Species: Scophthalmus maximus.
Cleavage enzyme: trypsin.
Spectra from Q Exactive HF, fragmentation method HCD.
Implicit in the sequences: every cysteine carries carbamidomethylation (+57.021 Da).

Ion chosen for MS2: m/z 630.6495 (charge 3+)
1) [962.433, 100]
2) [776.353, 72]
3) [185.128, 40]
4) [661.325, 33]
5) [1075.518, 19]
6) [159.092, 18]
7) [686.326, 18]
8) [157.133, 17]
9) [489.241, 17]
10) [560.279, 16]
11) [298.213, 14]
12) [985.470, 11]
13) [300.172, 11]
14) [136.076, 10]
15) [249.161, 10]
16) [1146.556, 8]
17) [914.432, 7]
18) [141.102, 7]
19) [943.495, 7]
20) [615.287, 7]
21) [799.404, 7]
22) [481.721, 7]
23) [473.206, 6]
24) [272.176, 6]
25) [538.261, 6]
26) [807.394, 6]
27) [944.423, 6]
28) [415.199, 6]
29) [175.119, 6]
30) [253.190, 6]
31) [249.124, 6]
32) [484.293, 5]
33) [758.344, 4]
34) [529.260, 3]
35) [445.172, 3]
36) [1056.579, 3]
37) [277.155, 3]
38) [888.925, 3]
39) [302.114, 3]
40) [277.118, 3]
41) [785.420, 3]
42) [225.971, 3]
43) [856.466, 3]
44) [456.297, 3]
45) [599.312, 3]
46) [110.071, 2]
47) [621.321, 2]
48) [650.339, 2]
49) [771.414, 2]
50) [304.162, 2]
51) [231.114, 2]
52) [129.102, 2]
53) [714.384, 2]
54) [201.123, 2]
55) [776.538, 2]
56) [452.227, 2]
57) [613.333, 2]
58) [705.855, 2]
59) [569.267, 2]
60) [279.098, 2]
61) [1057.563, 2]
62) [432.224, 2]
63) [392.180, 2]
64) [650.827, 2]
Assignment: IYDAQNELSAATHLTSR (90%)
Formula: C80H128N24O29; Calculated monoisotopic mass: 1888.9279 Da; Matched intensity: 11%; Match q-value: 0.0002; Neutral mass: 1888.927 Da; Stretches of unproven order: A4-Q5, N6-E7, H13-S16
Peaks accounted for: 175.119 y1; 613.333 y5; 714.384 y6; 785.420 y7; 856.466 y8; 943.495 y9; 1056.579 y10; 650.339 y12++; 807.394 y15++; 888.925 y16++; 277.155 b2; 392.180 b3; 705.855 y13-NH3++; 249.161 a2; 110.071 imm H; 136.076 imm Y
Looks chimeric with: LAIWDTAGQER, charge 2, m/z 630.32; its peaks: 185.128 b2; 298.213 b3; 304.162 y2; 484.293 b4; 489.241 y4; 560.279 y5; 661.325 y6; 776.353 y7; 962.433 y8; 1075.518 y9; 1146.556 y10